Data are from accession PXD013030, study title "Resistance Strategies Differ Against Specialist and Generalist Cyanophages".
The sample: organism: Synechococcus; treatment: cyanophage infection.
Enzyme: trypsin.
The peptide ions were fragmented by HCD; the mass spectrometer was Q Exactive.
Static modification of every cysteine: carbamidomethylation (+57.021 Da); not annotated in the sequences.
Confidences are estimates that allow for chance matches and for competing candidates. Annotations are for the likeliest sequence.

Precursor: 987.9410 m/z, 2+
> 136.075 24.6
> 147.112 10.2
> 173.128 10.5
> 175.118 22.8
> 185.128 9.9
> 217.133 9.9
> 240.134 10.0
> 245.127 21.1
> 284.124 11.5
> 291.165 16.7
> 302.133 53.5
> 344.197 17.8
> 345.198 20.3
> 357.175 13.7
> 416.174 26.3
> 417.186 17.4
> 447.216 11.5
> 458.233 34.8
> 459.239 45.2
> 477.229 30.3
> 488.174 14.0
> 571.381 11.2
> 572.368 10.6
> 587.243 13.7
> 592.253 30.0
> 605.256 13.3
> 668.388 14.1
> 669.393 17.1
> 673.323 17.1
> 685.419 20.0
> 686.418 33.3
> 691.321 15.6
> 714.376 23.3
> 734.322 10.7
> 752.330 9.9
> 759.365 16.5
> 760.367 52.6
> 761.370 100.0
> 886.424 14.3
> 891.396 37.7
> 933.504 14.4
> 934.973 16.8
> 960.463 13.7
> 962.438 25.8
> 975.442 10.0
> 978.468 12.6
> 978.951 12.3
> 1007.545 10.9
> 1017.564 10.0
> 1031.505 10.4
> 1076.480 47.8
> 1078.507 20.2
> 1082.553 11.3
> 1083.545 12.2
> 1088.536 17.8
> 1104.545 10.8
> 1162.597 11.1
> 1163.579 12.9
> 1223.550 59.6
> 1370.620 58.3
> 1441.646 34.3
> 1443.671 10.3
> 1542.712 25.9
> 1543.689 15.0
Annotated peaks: y1 147.112, b3-H2O 284.124, y3 291.165, b3 302.133, y5 477.229, b6-H2O 587.243, y6 592.253, b6 605.256, y7 691.321, b7-H2O 734.322, b7 752.330, y9 891.396, y10 962.438, y11 1076.480, y12 1223.550, y13 1370.620, y14 1441.646, y15 1542.712
Peptide matches:
- VSDMTAFFNAEAVDGESGK (confident)
Share of listed intensity explained: 37% | Bond coverage: 13 of 18 | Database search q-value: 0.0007 | Residues whose order the peaks leave open: V1-D3, E11-A12, G15-E16, S17-G18